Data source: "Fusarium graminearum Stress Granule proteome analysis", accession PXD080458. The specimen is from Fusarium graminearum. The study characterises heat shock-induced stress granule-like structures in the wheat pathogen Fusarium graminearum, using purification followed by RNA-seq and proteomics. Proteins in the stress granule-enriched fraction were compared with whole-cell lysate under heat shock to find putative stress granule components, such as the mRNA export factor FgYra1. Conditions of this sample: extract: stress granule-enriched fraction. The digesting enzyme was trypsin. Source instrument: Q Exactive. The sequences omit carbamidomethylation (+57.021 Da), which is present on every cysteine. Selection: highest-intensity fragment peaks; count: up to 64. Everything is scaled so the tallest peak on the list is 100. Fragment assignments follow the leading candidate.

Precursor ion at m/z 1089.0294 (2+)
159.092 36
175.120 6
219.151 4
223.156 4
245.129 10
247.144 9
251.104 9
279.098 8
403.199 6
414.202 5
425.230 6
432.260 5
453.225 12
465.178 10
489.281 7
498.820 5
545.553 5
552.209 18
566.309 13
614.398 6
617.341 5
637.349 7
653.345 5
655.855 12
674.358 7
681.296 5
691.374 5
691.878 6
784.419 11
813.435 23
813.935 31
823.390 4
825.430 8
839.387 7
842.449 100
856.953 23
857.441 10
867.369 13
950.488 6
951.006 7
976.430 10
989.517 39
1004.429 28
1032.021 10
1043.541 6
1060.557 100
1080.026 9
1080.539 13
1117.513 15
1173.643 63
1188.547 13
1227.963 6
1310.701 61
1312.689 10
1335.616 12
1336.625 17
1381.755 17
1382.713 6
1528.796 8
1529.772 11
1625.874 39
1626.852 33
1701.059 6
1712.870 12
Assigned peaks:
mz,ion
175.120,y1
432.260,y4
489.281,y5
617.341,y6
674.358,y7
842.449,y9
989.517,y10
1060.557,y11
1173.643,y12
1310.701,y13
655.855,y13++
1381.755,y14
691.374,y14++
1528.796,y15
1625.874,y16
813.435,y16++
1712.870,y17
856.953,y17++
279.098,b2
465.178,b3
552.209,b4
867.369,b7
1004.429,b8
1117.513,b9
1188.547,b10
1335.616,b11
825.430,y9-NH3
1043.541,y11-NH3
251.104,a2
976.430,a8
1080.026,precursor-H2O++
1080.539,precursor-NH3++
245.129,int. PF
403.199,int. SPFA
453.225,int. PFAH
566.309,int. PFAHI
637.349,int. PFAHIA
159.092,W immonium
691.878,y14++ isotope
813.935,y16++ isotope
1336.625,b11 isotope
Call: DYWSPFAHIAFPAGQGSIGR
Match confidence: 0.99
Alternative assignments: -
Modifications: none | Precursor mass error: -2.2 ppm | Share of listed intensity explained: 82% | Stretches of unproven order: D1-Y2, P12-A13, S17-G19